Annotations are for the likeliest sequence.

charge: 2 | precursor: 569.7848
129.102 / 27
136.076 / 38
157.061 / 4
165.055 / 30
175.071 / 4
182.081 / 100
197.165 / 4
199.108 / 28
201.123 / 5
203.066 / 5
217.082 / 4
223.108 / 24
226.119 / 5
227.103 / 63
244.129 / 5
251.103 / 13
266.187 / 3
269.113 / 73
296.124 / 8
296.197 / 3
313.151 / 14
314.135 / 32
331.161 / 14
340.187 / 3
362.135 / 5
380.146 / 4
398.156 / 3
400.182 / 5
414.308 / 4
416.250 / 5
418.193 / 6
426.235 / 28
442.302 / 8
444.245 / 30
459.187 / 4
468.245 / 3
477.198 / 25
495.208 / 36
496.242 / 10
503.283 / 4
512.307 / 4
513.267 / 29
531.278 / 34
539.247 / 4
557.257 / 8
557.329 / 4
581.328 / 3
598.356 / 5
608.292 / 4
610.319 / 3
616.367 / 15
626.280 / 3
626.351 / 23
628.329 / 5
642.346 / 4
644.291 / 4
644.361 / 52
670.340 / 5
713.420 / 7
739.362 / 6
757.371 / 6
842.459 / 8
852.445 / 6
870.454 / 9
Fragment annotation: 182.08 -> y(1), 269.11 -> y(2), 398.16 -> y(3), 495.21 -> y(4), 608.29 -> y(5), 203.07 -> b(2), 331.16 -> b(3), 444.25 -> b(4), 531.28 -> b(5), 644.36 -> b(6), 870.45 -> b(8), 251.10 -> y(2)-H2O, 380.15 -> y(3)-H2O, 477.20 -> y(4)-H2O, 313.15 -> b(3)-H2O, 314.14 -> b(3)-NH3, 426.24 -> b(4)-H2O, 513.27 -> b(5)-H2O, 626.35 -> b(6)-H2O, 852.45 -> b(8)-H2O, 175.07 -> a(2), 416.25 -> a(4), 503.28 -> a(5), 616.37 -> a(6), 842.46 -> a(8), 199.11 -> int. PE-CO, 201.12 -> int. IS, 217.08 -> int. ES, 227.10 -> int. PE, 244.13 -> int. DK, 340.19 -> int. LPE, 442.30 -> int. KISL, 136.08 -> imm(Y)
Best hit: SDKISLPESY (confident, 99%)
Theoretical neutral mass: 1137.5554 Da
Error: -0.3 ppm
Cleavages seen: 8 of 9
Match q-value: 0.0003
Observed mass: 1137.555 Da
Residues whose order the peaks leave open: S1-D2

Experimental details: The sample comes from Caenorhabditis elegans. Sample details: strain: syp-4::ha(ie29); gfp::cosa-1(meIs8); genotype: HA-tagged SYP-4, GFP-tagged COSA-1; material: meiotic nuclei from germline; time: young adult (48 hours after L1); medium: peptone-enriched nematode growth medium with E. coli OP50; treatment: bait: anti-HA antibody (SYP-4::HA); extract: anti-HA immunoprecipitation, in-gel digestion. Digestion of the proteins employed chymotrypsin.